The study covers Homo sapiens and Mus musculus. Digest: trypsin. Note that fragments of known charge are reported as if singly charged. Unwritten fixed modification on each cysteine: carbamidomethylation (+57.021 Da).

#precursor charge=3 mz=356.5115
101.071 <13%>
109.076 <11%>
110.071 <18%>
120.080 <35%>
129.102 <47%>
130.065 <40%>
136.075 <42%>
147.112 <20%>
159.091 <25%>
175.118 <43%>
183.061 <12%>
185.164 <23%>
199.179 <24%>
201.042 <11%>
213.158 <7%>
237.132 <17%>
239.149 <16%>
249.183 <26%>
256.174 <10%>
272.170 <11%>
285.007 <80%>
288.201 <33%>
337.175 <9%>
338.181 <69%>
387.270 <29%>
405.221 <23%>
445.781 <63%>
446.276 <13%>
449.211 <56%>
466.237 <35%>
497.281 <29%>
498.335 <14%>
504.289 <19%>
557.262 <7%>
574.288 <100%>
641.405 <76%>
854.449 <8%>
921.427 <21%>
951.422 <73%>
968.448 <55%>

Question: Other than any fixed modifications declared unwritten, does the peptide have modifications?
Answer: No, none to report.

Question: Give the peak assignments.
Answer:
175.118	y1 +R
338.181	y2 +Y
466.237	y3 +Q
968.448	y6 +RCW
256.174	b2 +VR
449.211	y3-NH3
951.422	y6-NH3
239.149	b2-NH3
120.080	b2-NH3(2+)
101.071	Q immonium
136.075	Y immonium
159.091	W immonium

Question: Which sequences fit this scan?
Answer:
#1 VRCWQYR: 99%

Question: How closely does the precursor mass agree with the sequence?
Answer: Using the theoretical m/z of 356.5116, one obtains an error of -0.4 ppm.

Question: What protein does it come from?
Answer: Large ribosomal subunit protein eL15 (RPL15, P61313, Homo sapiens), residues 25 to 31.

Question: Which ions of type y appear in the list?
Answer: y1, y2, y3 and y6.